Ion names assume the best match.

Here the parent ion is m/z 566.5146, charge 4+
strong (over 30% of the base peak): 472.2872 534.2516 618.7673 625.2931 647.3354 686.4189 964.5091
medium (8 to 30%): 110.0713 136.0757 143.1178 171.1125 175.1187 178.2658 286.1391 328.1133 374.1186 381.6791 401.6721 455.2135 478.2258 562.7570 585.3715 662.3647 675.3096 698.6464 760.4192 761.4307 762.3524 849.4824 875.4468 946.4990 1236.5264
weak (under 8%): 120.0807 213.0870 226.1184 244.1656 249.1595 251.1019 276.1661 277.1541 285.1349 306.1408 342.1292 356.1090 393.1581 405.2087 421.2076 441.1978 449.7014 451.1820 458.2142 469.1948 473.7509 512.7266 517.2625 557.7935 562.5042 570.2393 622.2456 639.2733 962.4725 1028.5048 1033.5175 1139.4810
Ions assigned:
  175.1187 y(1) +R
  478.2258 y(4) +STD
  625.2931 y(5) +F
  762.3524 y(6) +H
  381.6791 y(6)^2
  455.2135 y(7)^2 +F
  512.7266 y(8)^2 +D
  1139.4810 y(9) +D
  570.2393 y(9)^2
  1236.5264 y(10) +P
  618.7673 y(10)^2
  675.3096 y(11)^2 +L
  171.1125 b(1) +(ac)-K
  143.1178 a(1)
  328.1133 int(PDD)
  441.1978 int(LPDD)
  451.1820 int(FSTD)
  110.0713 immonium H
  120.0807 immonium F
  136.0757 immonium Y
Suggested sequence: (ac)-KNDTHYLLPDDFHFSTDR (prob. 75%)
Observed mass: 2262.029 Da

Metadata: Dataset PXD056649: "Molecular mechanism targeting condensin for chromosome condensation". Material from Saccharomyces cerevisiae was analysed. Sample details: material: recombinant Sgo1 (350-590) with Ycg1 (6-932, delta 499-555)-Brn1 (384-529); treatment: BS3 crosslinking; extract: gel band, trypsin digest. Digestion enzyme: trypsin. Spectra were acquired on Orbitrap Fusion Lumos.